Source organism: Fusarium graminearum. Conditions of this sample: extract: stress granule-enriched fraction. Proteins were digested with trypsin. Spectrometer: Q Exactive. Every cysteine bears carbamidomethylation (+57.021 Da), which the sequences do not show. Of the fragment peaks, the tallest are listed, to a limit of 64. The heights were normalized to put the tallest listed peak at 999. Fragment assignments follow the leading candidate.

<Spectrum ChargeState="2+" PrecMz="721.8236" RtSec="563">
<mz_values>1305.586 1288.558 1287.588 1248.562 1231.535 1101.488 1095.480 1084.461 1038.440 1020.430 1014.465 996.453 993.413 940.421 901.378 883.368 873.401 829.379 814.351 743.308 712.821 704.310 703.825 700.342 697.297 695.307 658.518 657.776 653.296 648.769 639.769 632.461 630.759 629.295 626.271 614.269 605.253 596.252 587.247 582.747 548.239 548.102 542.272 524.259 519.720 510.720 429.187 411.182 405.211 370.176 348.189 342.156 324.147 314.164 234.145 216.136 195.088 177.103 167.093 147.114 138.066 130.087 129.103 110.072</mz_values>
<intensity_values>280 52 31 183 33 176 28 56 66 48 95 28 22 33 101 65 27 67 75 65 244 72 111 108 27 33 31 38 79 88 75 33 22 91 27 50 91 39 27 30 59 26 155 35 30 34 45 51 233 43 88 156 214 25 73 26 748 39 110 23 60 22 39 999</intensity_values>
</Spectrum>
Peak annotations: 147.114 = y1, 234.145 = y2, 348.189 = y3, 405.211 = y4, 542.272 = y5, 629.295 = y6, 700.342 = y7, 829.379 = y8, 1014.465 = y10, 1101.488 = y11, 1248.562 = y12, 1305.586 = y13, 653.296 = y13++, 195.088 = b2, 342.156 = b3, 429.187 = b4, 614.269 = b6, 743.308 = b7, 814.351 = b8, 901.378 = b9, 1038.440 = b10, 519.720 = b10++, 1095.480 = b11, 548.239 = b11++, 605.253 = b12++, 648.769 = b13++, 129.103 = y1-H2O, 130.087 = y1-NH3, 216.136 = y2-H2O, 524.259 = y5-H2O, 940.421 = y9-NH3, 996.453 = y10-H2O, 1084.461 = y11-NH3, 1231.535 = y12-NH3, 1287.588 = y13-H2O, 1288.558 = y13-NH3, 324.147 = b3-H2O, 411.182 = b4-H2O, 596.252 = b6-H2O, 883.368 = b9-H2O, 1020.430 = b10-H2O, 510.720 = b10-H2O++, 639.769 = b13-H2O++, 167.093 = a2, 314.164 = a3, 712.821 = p-H2O++, 110.072 = imm(H)
Best match: HGFSGQEASHGNSK 0.99
PTMs: none
Monoisotopic mass: 1441.6335 Da
Precursor error: -0.6 ppm
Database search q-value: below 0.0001
Neutral mass: 1441.633 Da
Residues the ladder does not order: G5-Q6